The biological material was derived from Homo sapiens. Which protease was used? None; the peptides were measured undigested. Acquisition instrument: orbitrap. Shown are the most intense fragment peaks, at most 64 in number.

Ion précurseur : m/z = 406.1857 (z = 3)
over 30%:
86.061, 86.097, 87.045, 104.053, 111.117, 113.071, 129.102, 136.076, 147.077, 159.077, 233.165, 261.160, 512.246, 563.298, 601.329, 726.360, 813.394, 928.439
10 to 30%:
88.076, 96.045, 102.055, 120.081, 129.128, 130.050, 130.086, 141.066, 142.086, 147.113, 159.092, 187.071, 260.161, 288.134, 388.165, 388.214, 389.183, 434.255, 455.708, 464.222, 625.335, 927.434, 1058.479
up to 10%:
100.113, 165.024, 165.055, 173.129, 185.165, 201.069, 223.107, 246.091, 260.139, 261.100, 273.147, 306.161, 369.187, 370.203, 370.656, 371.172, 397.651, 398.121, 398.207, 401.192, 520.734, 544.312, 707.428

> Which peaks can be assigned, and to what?
147.113	y1 +K
434.255	y3 +MR
563.298	y4 +E
726.360	y5 +Y
813.394	y6 +S
927.434	y7 +N
464.222	y7²⁺
1058.479	y8 +M
159.077	b2 +GT
129.102	y1-H2O
130.086	y1-NH3
273.147	y4-H2O²⁺
455.708	y7-NH3²⁺
520.734	y8-H2O²⁺
141.066	b2-H2O
102.055	imm(E)
104.053	imm(M)
136.076	imm(Y)

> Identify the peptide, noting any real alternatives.
GTMNSYEMRK - firm

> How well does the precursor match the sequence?
Error -1.9 ppm vs. calculated m/z 406.1865.

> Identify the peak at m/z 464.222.
The annotation at m/z 464.222 is y7²⁺, which stands for the last 7 residues (NSYEMRK), charge 2+.

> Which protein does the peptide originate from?
Calpain-2 catalytic subunit (CAPN2, P17655), residues 620 to 629.